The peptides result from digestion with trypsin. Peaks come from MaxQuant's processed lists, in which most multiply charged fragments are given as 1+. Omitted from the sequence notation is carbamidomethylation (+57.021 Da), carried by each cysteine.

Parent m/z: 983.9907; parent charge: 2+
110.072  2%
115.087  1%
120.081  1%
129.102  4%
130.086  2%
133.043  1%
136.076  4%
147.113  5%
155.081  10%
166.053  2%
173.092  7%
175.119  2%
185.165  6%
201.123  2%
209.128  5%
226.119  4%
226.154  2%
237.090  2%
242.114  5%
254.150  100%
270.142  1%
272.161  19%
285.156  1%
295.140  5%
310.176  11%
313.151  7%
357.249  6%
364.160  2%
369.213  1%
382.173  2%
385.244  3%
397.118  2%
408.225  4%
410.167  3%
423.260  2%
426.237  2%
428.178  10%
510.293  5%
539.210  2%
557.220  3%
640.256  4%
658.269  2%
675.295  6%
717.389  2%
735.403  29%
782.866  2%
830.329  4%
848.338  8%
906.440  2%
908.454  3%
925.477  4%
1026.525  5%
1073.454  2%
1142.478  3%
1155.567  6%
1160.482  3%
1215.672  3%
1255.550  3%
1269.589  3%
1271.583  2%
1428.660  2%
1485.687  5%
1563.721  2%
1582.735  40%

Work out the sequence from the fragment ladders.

The neutral mass of the precursor (m/z 983.9907, 2+) is 1965.967 Da.

y series, read from the C-terminus, starting from water plus a proton (19.018):
y1 147.113: +128.095 = K
y2 310.176: +163.063 = Y
y3 423.260: +113.084 = L/I
y4 510.293: +87.033 = S
y6 735.403: +225.110 = a mass that would fit P + Q
y7 925.477: +190.074 = W(+3.99)
y8 1026.525: +101.048 = T
y9 1155.567: +129.042 = E
y 1428.660: +273.093 = a mass that would fit S + W
y 1485.687: +57.027 = G
y 1582.735: +97.048 = P
The whole peptide (MH+) lies 384.24 above the last y ion, matching a stretch of undetermined residues

b ladder as read from the N-terminus, with a proton (1.007) as the base:
b2 173.092: +172.085 = a mass that would fit A + T
b3 272.161: +99.069 = V
b4 385.244: +113.083 = L/I

Partial sequence: <gap 172.085>VLPG<gap 273.093>ETW[Trp->Kynurenin]<gap 225.110>SLYK. L is written for L/I.

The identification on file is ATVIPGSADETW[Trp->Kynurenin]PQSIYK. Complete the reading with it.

172.085: AT, 172.085 by calculation
273.093: SAD, 273.096 by calculation
225.110: PQ, 225.111 by calculation
The peptide's calculated mass is 1965.968 Da.

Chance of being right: 90%
Explained peaks: 254.15: b3-H2O, 1582.74: y14, 735.40: y6, 272.16: b3, 310.18: y2, 155.08: b2-H2O, 428.18: internal PGSAD, 173.09: b2, 313.15: internal PQS, 357.25: a4, 1155.57: y9, 147.11: y1, 295.14: internal PQS-H2O, 1026.53: y8, 1485.69: y13, 242.11: internal PGS, 510.29: y4, 226.12: internal PQ, 129.10: y1-H2O, 136.08: imm Y, 925.48: y7, 908.45: y7-NH3, 385.24: b4, 557.22: internal PGSADE, 426.24: internal PQSI, 1428.66: y12, 423.26: y3, 130.09: y1-NH3, 201.12: internal TV, 717.39: y6-H2O, 782.87: y14-H2O++